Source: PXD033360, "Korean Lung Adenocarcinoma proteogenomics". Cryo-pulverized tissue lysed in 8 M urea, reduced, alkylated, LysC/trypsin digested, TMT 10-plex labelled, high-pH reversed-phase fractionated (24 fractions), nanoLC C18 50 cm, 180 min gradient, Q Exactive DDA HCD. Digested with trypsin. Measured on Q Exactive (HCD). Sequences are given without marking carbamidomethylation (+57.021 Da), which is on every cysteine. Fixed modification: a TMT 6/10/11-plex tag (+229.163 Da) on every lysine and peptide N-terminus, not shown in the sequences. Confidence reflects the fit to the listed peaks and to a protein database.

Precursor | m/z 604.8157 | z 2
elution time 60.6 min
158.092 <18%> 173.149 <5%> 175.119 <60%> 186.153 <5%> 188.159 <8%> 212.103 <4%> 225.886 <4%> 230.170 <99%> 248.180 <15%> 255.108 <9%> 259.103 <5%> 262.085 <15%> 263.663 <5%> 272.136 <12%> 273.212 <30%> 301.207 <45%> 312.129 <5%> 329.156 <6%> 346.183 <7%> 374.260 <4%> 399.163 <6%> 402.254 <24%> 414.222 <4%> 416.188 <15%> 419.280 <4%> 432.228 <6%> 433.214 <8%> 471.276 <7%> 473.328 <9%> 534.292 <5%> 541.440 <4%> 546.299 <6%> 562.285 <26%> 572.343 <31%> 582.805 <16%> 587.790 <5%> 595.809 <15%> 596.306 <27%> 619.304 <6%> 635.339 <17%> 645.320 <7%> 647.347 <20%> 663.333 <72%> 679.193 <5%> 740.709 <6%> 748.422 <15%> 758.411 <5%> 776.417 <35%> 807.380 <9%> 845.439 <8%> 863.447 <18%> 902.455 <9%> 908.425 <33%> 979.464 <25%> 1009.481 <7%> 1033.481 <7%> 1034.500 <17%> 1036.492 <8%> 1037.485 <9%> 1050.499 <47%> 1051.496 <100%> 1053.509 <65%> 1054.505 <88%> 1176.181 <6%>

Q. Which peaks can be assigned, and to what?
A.
* 230.17 = tag ion
* 663.33 = b4+
* 175.12 = y1+
* 301.21 = b1+
* 776.42 = b5+
* 908.43 = y8+
* 273.21 = a1+
* 596.31 = precursor-NH3++
* 562.29 = b3+
* 402.25 = b2+
* 647.35 = y6+
* 863.45 = b6+
* 158.09 = y1-NH3+
* 635.34 = a4+
* 748.42 = a5+
* 416.19 = y4-NH3+
* 262.09 = int. TC
* 595.81 = precursor-H2O++
* 272.14 = y2-NH3+
* 807.38 = y7+
* 902.46 = b7-H2O+
* 433.21 = y4+
* 845.44 = b6-H2O+
* 645.32 = b4-H2O+
* 346.18 = y3+
* 546.30 = y5+
* 329.16 = y3-NH3+
* 758.41 = b5-H2O+
* 534.29 = a3+
* 259.10 = int. SGN
* 374.26 = a2+

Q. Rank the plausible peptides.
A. ATCTLSGNR, 0.99

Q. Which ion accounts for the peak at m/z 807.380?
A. The peak at m/z 807.380 belongs to y7+, i.e. the last 7 residues (CTLSGNR), charge 1+.